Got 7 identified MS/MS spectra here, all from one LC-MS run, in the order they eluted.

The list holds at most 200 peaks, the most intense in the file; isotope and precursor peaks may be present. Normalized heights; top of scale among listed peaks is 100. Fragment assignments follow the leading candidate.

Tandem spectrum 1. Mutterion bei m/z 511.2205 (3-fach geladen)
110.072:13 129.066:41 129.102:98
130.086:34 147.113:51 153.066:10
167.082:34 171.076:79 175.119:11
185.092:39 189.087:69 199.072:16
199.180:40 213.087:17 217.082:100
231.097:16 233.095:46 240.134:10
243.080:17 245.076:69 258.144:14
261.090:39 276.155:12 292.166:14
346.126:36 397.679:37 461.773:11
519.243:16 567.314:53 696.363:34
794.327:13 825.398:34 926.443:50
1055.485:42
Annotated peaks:
- 129.102: y1-H2O
- 130.086: y1-NH3
- 147.113: y1
- 189.087: a2
- 199.072: b2-H2O
- 213.087: int. ET-H2O
- 217.082: b2
- 231.097: int. ET
- 233.095: int. EM-CO
- 243.080: int. EM-H2O
- 245.076: int. DE
- 258.144: y2-H2O
- 261.090: int. EM
- 276.155: y2
- 292.166: int. YK
- 346.126: b3
- 519.243: y8-H2O^2
- 567.314: y4
- 696.363: y5
- 825.398: y6
- 926.443: y7
- 1055.485: y8
Rank 1: TDEMETEEYKEK
Estimated confidence: firm
PTMs: none | Monoisotopic mass: 1530.6396 Da

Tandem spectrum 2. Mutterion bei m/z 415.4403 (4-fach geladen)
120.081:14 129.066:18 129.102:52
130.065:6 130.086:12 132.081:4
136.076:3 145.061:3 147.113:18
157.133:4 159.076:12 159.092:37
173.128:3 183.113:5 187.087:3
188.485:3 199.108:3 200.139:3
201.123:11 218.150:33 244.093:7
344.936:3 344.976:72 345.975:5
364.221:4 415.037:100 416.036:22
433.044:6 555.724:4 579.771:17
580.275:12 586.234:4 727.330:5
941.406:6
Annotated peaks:
- 129.066: b2
- 129.102: y1-H2O
- 130.086: y1-NH3
- 147.113: y1
- 159.092: Imm-W
- 200.139: y2-H2O
- 201.123: y2-NH3
- 218.150: y2
- 244.093: b3
- 579.771: y11^2
- 580.275: y11^2 isotope
- 727.330: y7
Rank 1: AGDAWDSTKDHAADAK
Estimated confidence: good
PTMs: none | Monoisotopic mass: 1657.7332 Da

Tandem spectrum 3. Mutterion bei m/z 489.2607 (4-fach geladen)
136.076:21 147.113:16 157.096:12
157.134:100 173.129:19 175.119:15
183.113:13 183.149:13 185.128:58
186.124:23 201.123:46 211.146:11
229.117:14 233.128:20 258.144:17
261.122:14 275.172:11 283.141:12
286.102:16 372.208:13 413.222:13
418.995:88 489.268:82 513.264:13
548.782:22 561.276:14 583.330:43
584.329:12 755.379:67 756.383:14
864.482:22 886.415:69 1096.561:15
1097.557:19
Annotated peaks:
- 136.076: Imm-Y
- 157.134: a2
- 175.119: y1
- 183.149: int. PL-CO
- 185.128: b2
- 186.124: int. GK
- 201.123: int. LD-CO
- 211.146: int. PL
- 229.117: int. LD
- 233.128: int. PY-CO
- 261.122: int. PY
- 413.222: y3
- 548.782: y10^2
- 583.330: y5
- 584.329: y5 isotope
- 755.379: y7
- 756.383: y7 isotope
- 886.415: y8
- 1096.561: y10
- 1097.557: y10 isotope
Rank 1: LALDGKPYPLMGDGLHTR
Estimated confidence: good
PTMs: none | Monoisotopic mass: 1953.0142 Da

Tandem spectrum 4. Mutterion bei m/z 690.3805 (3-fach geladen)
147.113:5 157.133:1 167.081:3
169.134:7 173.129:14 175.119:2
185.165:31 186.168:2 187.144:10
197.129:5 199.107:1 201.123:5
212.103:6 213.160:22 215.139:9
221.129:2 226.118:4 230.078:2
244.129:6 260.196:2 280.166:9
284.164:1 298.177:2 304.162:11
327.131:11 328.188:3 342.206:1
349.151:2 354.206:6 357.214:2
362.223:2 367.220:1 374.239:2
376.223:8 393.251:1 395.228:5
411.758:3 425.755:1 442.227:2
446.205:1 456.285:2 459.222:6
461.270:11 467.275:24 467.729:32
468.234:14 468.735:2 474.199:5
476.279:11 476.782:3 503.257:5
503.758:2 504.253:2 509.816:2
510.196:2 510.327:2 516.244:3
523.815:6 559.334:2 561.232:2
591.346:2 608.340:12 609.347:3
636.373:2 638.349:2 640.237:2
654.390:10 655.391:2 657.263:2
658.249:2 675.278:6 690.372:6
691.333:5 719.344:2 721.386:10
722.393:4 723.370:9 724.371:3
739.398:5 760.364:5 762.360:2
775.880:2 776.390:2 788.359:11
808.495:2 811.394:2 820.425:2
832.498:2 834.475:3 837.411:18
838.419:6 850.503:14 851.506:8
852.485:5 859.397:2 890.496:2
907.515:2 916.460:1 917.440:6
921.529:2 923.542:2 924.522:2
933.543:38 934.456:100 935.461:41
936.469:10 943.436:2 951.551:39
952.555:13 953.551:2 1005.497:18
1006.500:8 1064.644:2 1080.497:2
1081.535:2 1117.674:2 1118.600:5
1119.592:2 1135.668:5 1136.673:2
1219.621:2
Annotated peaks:
- 147.113: y1
- 169.134: int. PV-CO
- 173.129: int. VT-CO
- 185.165: a2
- 186.168: a2 isotope
- 187.144: int. TL-CO
- 197.129: int. PV
- 199.107: int. PT
- 201.123: int. VT
- 212.103: int. PN
- 213.160: b2
- 215.139: int. TL
- 230.078: int. ND
- 244.129: int. DK
- 260.196: y2
- 280.166: int. TPV-H2O
- 298.177: int. TPV
- 327.131: int. PND
- 328.188: b3
- 349.151: int. FSN
- 357.214: y3-NH3
- 367.220: b7-H2O^2
- 374.239: y3
- 376.223: b7^2
- 395.228: int. PTPV
- 425.755: b8^2
- 442.227: int. DKPT
- 456.285: b4
- 459.222: y8-NH3^2
- 461.270: y4
- 467.275: b9-H2O^2
- 467.729: y8^2
- 468.234: y8^2 isotope
- 468.735: y8^2 2nd isotope
- 474.199: int. PNDF
- 476.279: b9^2
- 476.782: b9^2 isotope
- 503.257: y9^2
- 503.758: y9^2 isotope
- 523.815: b10-H2O^2
- 559.334: b11-H2O^2
- 561.232: int. PNDFS
- 608.340: y5
- 609.347: y5 isotope
- 636.373: b6-H2O
- 654.390: b6
- 655.391: b6 isotope
- 675.278: int. PNDFSN
- 723.370: y6
- 724.371: y6 isotope
- 832.498: b8-H2O
- 837.411: y7
- 838.419: y7 isotope
- 850.503: b8
- 851.506: b8 isotope
- 916.460: y8-H2O
- 917.440: y8-NH3
- 933.543: b9-H2O
- 934.456: y8
- 935.461: y8 isotope
- 936.469: y8 2nd isotope
- 951.551: b9
- 952.555: b9 isotope
- 953.551: b9 2nd isotope
- 1005.497: y9
- 1006.500: y9 isotope
- 1064.644: b10
- 1117.674: b11-H2O
- 1118.600: y10
- 1135.668: b11
- 1136.673: b11 isotope
- 1219.621: y11
Rank 1: LVDKPTPVTLAPNDFSNIK
Estimated confidence: firm
PTMs: none | Monoisotopic mass: 2068.1205 Da

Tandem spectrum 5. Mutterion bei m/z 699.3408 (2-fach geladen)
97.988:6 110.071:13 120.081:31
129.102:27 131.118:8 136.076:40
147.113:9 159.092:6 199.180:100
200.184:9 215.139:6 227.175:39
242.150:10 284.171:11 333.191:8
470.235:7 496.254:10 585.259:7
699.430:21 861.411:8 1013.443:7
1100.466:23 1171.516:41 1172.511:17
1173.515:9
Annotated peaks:
- 129.102: y1-H2O
- 136.076: Imm-Y
- 147.113: y1
- 159.092: Imm-W
- 199.180: a2
- 200.184: a2 isotope
- 227.175: b2
- 333.191: y2
- 496.254: y3
- 1013.443: y7
- 1100.466: y8
- 1171.516: y9
- 1172.511: y9 isotope
- 1173.515: y9 2nd isotope
Rank 1: LIASDC[+57.0215]LEYWK
Estimated confidence: firm
PTMs: carbamidomethylation on C6 | Monoisotopic mass: 1396.6697 Da

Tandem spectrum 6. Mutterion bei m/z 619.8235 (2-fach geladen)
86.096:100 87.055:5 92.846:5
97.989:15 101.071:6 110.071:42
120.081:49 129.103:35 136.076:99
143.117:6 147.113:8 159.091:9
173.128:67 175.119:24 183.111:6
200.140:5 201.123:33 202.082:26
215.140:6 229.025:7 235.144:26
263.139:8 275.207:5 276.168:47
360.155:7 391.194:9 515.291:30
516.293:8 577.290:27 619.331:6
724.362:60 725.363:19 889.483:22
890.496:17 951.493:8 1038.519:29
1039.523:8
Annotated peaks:
- 86.096: Imm-L/I
- 87.055: Imm-N
- 120.081: Imm-F
- 173.128: a2
- 175.119: y1
- 183.111: b2-H2O
- 201.123: b2
- 202.082: int. SN
- 276.168: y2
- 391.194: y3
- 515.291: b5
- 516.293: b5 isotope
- 577.290: y5
- 724.362: y6
- 725.363: y6 isotope
- 951.493: y8
- 1038.519: y9
- 1039.523: y9 isotope
Rank 1: SLSNLFSVDTR
Estimated confidence: firm
PTMs: none | Monoisotopic mass: 1237.6303 Da

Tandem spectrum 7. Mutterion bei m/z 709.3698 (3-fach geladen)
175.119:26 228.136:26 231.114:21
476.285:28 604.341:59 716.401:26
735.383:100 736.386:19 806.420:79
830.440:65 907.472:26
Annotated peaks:
- 175.119: y1
- 228.136: b3
- 476.285: y4
- 604.341: y5
- 716.401: int. PYKDVI
- 735.383: y6
- 736.386: y6 isotope
- 806.420: y7
- 830.440: b8
- 907.472: y8
Rank 1: GAVPYKDVIEFTAMQSLTR
Estimated confidence: good
PTMs: none | Monoisotopic mass: 2125.0878 Da

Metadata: The sample is from Caenorhabditis elegans. The study asks how C. elegans encodes a learned salt concentration, and seeks neuronal targets of the kinase PKC-1. Neuron-specific proteins were biotinylated by pan-neuronal TurboID and enriched with streptavidin. Total and phosphopeptide profiles were then compared between pkc-1 loss-of-function mutants and worms expressing gain-of-function pkc-1 pan-neuronally, in triplicate. Recorded for this sample: material: whole animals, neuronal proteins labelled by TurboID; genotype: pan-neuronal pkc-1(A160E) gain of function; pan-neuronal TurboID; time: young adult; extract: streptavidin-enriched proteins, total peptides. Digestion of the proteins employed trypsin. Spectra were recorded on Q Exactive HF using HCD fragmentation.